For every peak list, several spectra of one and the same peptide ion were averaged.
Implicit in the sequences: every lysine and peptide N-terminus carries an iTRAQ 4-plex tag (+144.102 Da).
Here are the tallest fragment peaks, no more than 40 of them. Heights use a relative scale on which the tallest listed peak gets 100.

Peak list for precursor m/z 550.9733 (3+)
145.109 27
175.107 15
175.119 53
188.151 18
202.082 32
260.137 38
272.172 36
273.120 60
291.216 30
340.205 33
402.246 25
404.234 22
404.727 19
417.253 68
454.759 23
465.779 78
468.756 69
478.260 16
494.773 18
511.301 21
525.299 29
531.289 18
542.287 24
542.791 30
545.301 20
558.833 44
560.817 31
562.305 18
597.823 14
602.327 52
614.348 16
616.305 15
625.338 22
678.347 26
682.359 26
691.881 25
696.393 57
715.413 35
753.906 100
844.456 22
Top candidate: DFQKEIAENLR
Match probability: 99%
Alternative assignments: none close
Modifications: only the fixed ones
Molecular formula: C67[13C]6H119N19[15N]2O22
Share of listed intensity explained: 46%
Bonds covered: 9 of 10
Assignments: b5²⁺ 468.756 | y10²⁺ 696.393 | y1 175.119 | y5 602.327 | y8²⁺ 558.833 | b1 260.137 | y6 715.413 | b7²⁺ 560.817 | b6²⁺ 525.299 | whole tag 145.109 | b9²⁺ 682.359 | y3 402.246 | b4²⁺ 404.234 | y7 844.456 | b8²⁺ 625.338 | precursor-NH3³⁺ 545.301 | y4 531.289 | y9-NH3²⁺ 614.348

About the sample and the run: The sample material stems from Plasmodium falciparum. The spectra were recorded with HCD fragmentation.